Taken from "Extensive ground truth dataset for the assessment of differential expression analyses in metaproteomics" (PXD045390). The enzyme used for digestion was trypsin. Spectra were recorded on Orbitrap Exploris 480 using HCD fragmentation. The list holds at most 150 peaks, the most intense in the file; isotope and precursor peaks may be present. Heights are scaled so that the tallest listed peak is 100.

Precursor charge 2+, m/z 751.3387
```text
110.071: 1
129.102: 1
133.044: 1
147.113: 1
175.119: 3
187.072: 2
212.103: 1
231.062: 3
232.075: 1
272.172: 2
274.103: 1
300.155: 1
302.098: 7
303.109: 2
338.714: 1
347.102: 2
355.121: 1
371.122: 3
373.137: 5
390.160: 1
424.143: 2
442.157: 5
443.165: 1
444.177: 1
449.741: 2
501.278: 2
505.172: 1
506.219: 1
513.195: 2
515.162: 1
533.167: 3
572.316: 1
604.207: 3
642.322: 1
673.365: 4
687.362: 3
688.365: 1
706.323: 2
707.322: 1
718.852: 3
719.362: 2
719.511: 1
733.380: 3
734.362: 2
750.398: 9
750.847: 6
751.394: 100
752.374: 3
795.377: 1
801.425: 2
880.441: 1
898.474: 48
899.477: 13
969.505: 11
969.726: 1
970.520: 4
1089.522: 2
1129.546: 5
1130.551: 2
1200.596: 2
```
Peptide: DDAAC(cam)APGATAGATPR, probability 0.99
Monoisotopic mass: 1500.6627 Da | Bond coverage: 11 of 15 | Measured neutral mass: 1500.663 Da
Explained peaks: 175.119 = y1, 272.172 = y2, 501.278 = y5, 572.316 = y6, 673.365 = y7, 801.425 = y9, 898.474 = y10, 449.741 = y10++, 969.505 = y11, 1129.546 = y12, 1200.596 = y13, 231.062 = b2, 302.098 = b3, 373.137 = b4, 533.167 = b5, 604.207 = b6, 355.121 = b4-H2O, 515.162 = b5-H2O, 274.103 = a3, 505.172 = a5, 187.072 = internal-DA, 232.075 = internal-AC(cam), 133.044 = immonium C(cam), 899.477 = y10 isotope, 1130.551 = y12 isotope